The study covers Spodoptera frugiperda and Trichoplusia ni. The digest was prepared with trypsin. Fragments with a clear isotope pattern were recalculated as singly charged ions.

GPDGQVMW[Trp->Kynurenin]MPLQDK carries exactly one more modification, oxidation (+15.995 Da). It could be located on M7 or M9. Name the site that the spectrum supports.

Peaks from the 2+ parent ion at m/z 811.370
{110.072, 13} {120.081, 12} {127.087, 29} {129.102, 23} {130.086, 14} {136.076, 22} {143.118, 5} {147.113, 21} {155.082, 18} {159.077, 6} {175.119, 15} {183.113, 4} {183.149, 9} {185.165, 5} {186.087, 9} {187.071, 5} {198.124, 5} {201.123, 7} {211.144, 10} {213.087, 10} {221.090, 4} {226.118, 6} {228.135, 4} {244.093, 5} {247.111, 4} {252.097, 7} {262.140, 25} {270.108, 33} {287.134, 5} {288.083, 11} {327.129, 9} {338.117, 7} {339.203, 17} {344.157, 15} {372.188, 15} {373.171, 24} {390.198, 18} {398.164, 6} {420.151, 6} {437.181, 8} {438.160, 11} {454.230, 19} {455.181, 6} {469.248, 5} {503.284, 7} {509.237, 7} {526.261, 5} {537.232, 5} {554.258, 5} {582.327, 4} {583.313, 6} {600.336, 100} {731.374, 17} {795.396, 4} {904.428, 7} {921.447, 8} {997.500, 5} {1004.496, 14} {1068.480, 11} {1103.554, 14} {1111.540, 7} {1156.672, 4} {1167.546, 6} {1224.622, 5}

The modification sits at M7, so the peptide is GPDGQVM[Oxidation]W[Trp->Kynurenin]MPLQDK. The modification must be on M7, not on M9, to fit y6 at 731.374 and y7 at 921.447.

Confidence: 90%
Annotated peaks: 127.087 is a2 | 129.102 is y1-H2O | 130.086 is y1-NH3 | 147.113 is y1 | 155.082 is b2 | 183.149 is int PL-CO | 186.087 is int GQ | 211.144 is int PL | 213.087 is int PD | 228.135 is int QV | 244.093 is int QD | 247.111 is int VM[Oxidation] | 252.097 is b3-H2O | 262.140 is y2 | 270.108 is b3 | 327.129 is b4 | 338.117 is int M[Oxidation]W[Trp->Kynurenin] | 339.203 is int PLQ | 372.188 is y3-H2O | 373.171 is y3-NH3 | 390.198 is y3 | 398.164 is int PDGQ | 437.181 is b5-H2O | 438.160 is b5-NH3 | 454.230 is int PLQD | 503.284 is y4 | 526.261 is a6 | 537.232 is b6-NH3 | 554.258 is b6 | 582.327 is y5-H2O | 583.313 is y5-NH3 | 600.336 is y5 | 731.374 is y6 | 904.428 is y7-NH3 | 921.447 is y7 | 1068.480 is y8 | 1103.554 is y9-CH4SO | 1167.546 is y9